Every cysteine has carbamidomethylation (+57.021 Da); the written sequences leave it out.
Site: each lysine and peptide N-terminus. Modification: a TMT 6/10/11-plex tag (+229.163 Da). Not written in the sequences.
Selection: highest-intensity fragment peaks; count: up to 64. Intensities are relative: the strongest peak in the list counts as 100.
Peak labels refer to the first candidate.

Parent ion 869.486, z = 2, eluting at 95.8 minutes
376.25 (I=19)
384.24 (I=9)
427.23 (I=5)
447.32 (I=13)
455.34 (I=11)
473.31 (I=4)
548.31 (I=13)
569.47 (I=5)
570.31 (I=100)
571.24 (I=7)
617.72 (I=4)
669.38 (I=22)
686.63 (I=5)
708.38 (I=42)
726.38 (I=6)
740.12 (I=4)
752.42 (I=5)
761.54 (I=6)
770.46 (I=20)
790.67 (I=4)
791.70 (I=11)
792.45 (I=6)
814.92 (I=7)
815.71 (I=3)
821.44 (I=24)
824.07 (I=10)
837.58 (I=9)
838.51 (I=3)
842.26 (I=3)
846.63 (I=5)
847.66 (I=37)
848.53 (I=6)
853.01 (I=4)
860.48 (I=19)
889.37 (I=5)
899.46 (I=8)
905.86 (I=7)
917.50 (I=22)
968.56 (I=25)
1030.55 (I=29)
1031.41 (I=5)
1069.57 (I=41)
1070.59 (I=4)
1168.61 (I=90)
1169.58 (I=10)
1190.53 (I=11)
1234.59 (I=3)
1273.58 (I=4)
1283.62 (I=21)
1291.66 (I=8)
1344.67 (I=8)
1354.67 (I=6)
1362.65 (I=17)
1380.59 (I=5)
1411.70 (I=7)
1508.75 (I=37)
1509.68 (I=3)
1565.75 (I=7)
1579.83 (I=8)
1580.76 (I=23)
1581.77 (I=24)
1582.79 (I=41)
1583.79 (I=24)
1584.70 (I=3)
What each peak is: y1 376.25; b2 384.24; a3 427.23; y2 447.32; b3 455.34; y3 548.31; b4 570.31; b4 M+1 571.24; b5 669.38; y4 708.38; b6-H2O 752.42; b6 770.46; y5 821.44; precursor-H2O++ 860.48; b7-H2O 899.46; b7 917.50; y6 968.56; b8 1030.55; b8 M+1 1031.41; y7 1069.57; y7 M+1 1070.59; y8 1168.61; y8 M+1 1169.58; b9 1190.53; b10-H2O 1273.58; y9 1283.62; b10 1291.66; b11-H2O 1344.67; y10 1354.67; b11 1362.65; y11 1411.70
Best candidate: PGADVTFICTAK
Assignment confidence: confident
Modified residues: only the fixed ones
Calculated mass: 1736.9537 Da
Intensity explained: 65%
Protein match: Basement membrane-specific heparan sulfate proteoglycan core protein (HSPG2, P98160)
Precursor neutral mass: 1736.957 Da
Residues the ladder does not order: none

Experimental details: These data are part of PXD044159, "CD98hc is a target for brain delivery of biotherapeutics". The specimen is from Homo sapiens. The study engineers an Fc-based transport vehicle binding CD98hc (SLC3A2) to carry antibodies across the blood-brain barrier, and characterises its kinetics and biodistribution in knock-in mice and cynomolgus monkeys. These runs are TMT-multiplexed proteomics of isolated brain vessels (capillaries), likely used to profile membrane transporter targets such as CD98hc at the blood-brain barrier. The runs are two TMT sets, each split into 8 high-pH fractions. The protein sample was treated with trypsin for digestion. MS instrument: Orbitrap Fusion | fragmentation: CID. Fragment tolerance: 0.5 m/z.